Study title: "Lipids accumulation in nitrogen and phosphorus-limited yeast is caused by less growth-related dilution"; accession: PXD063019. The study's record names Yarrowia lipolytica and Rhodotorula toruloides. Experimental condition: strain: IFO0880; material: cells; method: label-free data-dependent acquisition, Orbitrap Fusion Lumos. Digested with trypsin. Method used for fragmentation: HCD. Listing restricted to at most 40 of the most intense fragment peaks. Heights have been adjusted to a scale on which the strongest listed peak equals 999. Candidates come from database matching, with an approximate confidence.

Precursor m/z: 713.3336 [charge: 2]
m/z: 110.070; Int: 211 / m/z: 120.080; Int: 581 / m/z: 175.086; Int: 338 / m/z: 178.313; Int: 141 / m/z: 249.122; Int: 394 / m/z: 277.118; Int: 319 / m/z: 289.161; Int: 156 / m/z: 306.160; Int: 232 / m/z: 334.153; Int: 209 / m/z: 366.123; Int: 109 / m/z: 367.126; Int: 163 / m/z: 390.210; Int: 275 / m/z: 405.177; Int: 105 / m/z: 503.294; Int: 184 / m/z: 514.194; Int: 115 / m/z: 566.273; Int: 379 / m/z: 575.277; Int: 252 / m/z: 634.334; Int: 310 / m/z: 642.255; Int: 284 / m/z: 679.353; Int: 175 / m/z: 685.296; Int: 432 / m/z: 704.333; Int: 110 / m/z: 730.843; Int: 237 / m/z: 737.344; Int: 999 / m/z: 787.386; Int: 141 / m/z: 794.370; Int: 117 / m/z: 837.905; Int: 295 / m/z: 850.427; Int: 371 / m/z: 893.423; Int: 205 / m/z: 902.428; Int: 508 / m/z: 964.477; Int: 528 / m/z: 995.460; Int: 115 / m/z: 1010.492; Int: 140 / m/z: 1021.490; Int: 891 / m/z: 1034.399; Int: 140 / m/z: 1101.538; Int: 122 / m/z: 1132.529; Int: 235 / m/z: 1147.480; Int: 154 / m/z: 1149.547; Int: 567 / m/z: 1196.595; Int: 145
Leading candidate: FEQGNLCMLTGGR
Confidence in the match: high, 99%
Alternatives: none close
Formula: C59H96N18O19S2
Calculated mass: 1424.6541 Da
Intensity explained: 58%
Neutral mass: 1424.653 Da
Order not fixed by the main ion series: F1-E2, G11-R13
Assigned peaks: 120.080: immonium F, 249.122: a2+, 277.118: b2+, 289.161: y3+, 390.210: y4+, 405.177: b3+, 503.294: y5+, 566.273: y11-H2O++, 575.277: y11++, 634.334: y6+, 704.333: prec-H2O++, 737.344: y7+, 850.427: y8+, 964.477: y9+, 1021.490: y10+, 1132.529: y11-NH3+, 1149.547: y11+